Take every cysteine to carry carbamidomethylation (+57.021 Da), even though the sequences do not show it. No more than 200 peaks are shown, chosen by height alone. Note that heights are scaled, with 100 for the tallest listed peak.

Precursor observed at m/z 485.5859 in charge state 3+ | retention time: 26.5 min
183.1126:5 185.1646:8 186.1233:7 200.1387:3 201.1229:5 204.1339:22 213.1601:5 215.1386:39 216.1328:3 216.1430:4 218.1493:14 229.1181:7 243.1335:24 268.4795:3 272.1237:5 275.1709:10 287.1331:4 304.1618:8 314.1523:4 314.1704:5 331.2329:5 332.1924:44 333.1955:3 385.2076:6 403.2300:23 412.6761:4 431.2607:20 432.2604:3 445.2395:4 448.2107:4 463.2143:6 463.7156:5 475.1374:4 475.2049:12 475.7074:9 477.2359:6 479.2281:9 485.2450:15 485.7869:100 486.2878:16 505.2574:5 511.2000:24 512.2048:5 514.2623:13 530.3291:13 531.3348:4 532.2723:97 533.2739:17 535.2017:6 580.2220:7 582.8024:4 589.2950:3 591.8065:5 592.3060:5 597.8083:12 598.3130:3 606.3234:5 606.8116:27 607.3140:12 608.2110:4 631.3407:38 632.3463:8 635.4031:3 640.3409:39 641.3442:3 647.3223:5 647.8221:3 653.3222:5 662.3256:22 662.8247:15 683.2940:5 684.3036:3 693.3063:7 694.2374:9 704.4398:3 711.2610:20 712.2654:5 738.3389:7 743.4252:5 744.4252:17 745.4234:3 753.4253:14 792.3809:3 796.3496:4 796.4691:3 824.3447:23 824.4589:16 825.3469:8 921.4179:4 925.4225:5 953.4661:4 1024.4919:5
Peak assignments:
- 332.1924: y4
- 215.1386: a2
- 606.8116: y13^2+
- 243.1335: b2
- 204.1339: y2
- 662.3256: y14-H2O^2+
- 431.2607: y5
- 662.8247: y14-H2O^2+ 13C
- 530.3291: y6
- 597.8083: y13-H2O^2+
- 607.3140: y13^2+ 13C
- 275.1709: y3
- 186.1233: y2-H2O
- 738.3389: y8-H2O
- 463.2143: b9^2+
- 385.2076: b4
- 477.2359: y10-H2O^2+
- 314.1704: b3
- 463.7156: b9^2+ 13C
- 272.1237: int(EAA)
- 925.4225: b9
- 1024.4919: b10
- 216.1430: a2 13C
- 953.4661: y10-H2O
- 531.3348: y6 13C
- 432.2604: y5 13C
- 216.1328: y5^2+
- 598.3130: y13-H2O^2+ 13C
- 333.1955: y4 13C
Possible peptides:
1) LEAAVSKSDVVGAGK and an aluminium ion in place of three protons (+23.958 Da), position not fixed by the fragments - 90%
Protein: ATP synthase subunit 5, mitochondrial (CTHT_0005850, G0RY90)
Location: 167-181

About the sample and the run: The biological material was derived from Thermochaetoides thermophila. Recorded for this sample: material: purified mitochondrial complex I. The sample was digested using trypsin. The fragmentation method was HCD, and the measurements were made on Orbitrap Fusion Lumos.